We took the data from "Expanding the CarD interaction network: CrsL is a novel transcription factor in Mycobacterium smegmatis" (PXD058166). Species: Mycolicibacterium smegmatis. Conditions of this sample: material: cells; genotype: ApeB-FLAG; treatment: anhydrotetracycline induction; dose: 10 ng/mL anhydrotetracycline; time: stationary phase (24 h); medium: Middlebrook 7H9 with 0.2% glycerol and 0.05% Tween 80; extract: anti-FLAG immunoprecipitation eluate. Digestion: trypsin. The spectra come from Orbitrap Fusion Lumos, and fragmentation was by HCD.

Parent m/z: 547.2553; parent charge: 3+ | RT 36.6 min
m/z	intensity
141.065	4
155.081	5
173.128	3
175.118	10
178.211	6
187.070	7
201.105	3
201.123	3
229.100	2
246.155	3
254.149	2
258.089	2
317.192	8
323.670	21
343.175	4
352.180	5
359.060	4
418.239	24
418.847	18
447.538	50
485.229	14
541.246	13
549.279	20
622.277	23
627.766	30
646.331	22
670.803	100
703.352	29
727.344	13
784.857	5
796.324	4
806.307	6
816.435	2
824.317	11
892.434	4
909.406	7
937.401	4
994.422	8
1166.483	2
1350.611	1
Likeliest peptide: unidentified